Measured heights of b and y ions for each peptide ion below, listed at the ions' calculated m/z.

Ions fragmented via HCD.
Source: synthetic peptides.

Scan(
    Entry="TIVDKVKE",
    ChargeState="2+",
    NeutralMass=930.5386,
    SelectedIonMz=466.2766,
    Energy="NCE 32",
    mz_array=np.array([148.060, 215.139, 276.155, 309.676, 314.207, 359.211, 375.224, 415.753, 429.234, 503.319, 557.329, 618.346, 656.398, 717.414, 830.498]),
    intensity_array=np.array([8, 47, 30, 1, 2, 13, 14, 7, 1, 16, 1, 28, 5, 100, 3]),
    ion=["y1", "b2", "y2", "y5 2+", "b3", "y6 2+", "y3", "y7 2+", "b4", "y4", "b5", "y5", "b6", "y6", "y7"]
)

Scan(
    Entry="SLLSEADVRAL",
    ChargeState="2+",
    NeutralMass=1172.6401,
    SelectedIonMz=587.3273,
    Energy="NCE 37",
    mz_array=np.array([132.102, 201.123, 203.139, 314.207, 359.240, 401.239, 458.309, 573.336, 644.373, 773.415, 860.447, 973.531]),
    intensity_array=np.array([2, 65, 1, 7, 9, 1, 89, 15, 31, 29, 100, 41]),
    ion=["y1", "b2", "y2", "b3", "y3", "b4", "y4", "y5", "y6", "y7", "y8", "y9"]
)

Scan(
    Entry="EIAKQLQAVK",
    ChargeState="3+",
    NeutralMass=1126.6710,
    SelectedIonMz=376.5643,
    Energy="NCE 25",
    mz_array=np.array([147.113, 223.142, 243.134, 246.181, 279.684, 317.218, 407.761, 443.279, 445.277, 499.821, 558.361, 686.420, 814.515]),
    intensity_array=np.array([44, 2, 3, 17, 4, 54, 41, 100, 34, 5, 20, 35, 1]),
    ion=["y1", "y4 2+", "b2", "y2", "y5 2+", "y3", "y7 2+", "y8 2+", "y4", "y9 2+", "y5", "y6", "y7"]
)

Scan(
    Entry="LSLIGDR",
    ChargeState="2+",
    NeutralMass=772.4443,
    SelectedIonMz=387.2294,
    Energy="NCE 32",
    mz_array=np.array([175.119, 201.123, 230.629, 290.146, 314.207, 347.167, 460.251, 573.336, 660.367]),
    intensity_array=np.array([46, 26, 2, 3, 2, 60, 75, 74, 100]),
    ion=["y1", "b2", "y4 2+", "y2", "b3", "y3", "y4", "y5", "y6"]
)

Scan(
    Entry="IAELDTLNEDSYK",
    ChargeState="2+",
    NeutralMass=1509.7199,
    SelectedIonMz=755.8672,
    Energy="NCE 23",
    mz_array=np.array([147.113, 185.128, 310.176, 314.171, 397.208, 427.255, 485.230, 512.235, 542.282, 542.743, 599.285, 641.278, 643.330, 663.807, 699.325, 755.321, 868.405, 870.457, 969.452, 999.499, 1084.479, 1114.526, 1197.563, 1326.606, 1397.643]),
    intensity_array=np.array([7, 78, 7, 100, 11, 27, 2, 14, 22, 2, 7, 12, 14, 26, 14, 59, 30, 2, 41, 2, 78, 2, 41, 32, 15]),
    ion=["y1", "b2", "y2", "b3", "y3", "b4", "y8 2+", "y4", "b5", "y9 2+", "y10 2+", "y5", "b6", "y11 2+", "y12 2+", "y6", "y7", "b8", "y8", "b9", "y9", "b10", "y10", "y11", "y12"]
)

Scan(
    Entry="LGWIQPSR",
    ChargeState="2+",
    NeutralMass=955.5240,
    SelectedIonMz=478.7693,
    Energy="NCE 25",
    mz_array=np.array([171.113, 175.119, 244.135, 300.677, 357.192, 359.204, 393.716, 422.227, 470.276, 487.262, 598.335, 600.346, 695.388, 786.426, 843.447]),
    intensity_array=np.array([11, 4, 1, 4, 64, 77, 46, 6, 14, 100, 11, 90, 7, 20, 55]),
    ion=["b2", "y1", "y4 2+", "y5 2+", "b3", "y3", "y6 2+", "y7 2+", "b4", "y4", "b5", "y5", "b6", "y6", "y7"]
)

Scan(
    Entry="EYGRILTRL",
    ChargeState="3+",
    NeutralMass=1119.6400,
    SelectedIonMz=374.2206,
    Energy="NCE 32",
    mz_array=np.array([132.102, 288.203, 386.264, 389.251, 414.774, 496.306, 502.335, 615.419]),
    intensity_array=np.array([4, 4, 6, 100, 94, 16, 51, 17]),
    ion=["y1", "y2", "y6 2+", "y3", "y7 2+", "y8 2+", "y4", "y5"]
)